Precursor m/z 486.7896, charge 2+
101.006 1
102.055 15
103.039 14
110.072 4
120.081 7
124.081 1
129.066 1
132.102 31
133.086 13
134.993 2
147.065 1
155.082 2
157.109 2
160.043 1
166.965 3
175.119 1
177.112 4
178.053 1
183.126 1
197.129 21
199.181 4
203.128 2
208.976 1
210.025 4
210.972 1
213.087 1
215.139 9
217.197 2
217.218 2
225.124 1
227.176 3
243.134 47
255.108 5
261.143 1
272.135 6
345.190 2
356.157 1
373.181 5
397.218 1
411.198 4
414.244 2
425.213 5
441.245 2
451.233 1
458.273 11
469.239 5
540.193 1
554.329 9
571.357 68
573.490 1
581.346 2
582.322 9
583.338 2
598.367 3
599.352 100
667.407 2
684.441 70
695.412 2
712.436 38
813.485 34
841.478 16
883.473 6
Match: RDTLLLEL (98%)
Chemical formula: C43H77N11O14
Mass error: -0.5 ppm
Explained intensity: 80%
Backbone bonds with an ion: 5 of 7
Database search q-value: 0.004
Observed mass: 971.565 Da
Ions assigned: {"599.35": "b5", "684.44": "a6", "571.36": "a5", "243.13": "y2-H2O", "712.44": "b6", "813.49": "a7", "132.10": "y1", "197.13": "internal TL-H2O", "841.48": "b7", "102.06": "Imm-E", "582.32": "b5-NH3", "215.14": "internal TL", "272.14": "b2", "469.24": "b4-NH3", "255.11": "b2-NH3", "373.18": "b3", "199.18": "internal LL-CO", "227.18": "internal LL", "695.41": "b6-NH3", "345.19": "a3", "581.35": "b5-H2O", "356.16": "b3-NH3", "261.14": "y2"}

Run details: Enzymatic digestion was performed using trypsin. Instrument used: Q Exactive HF.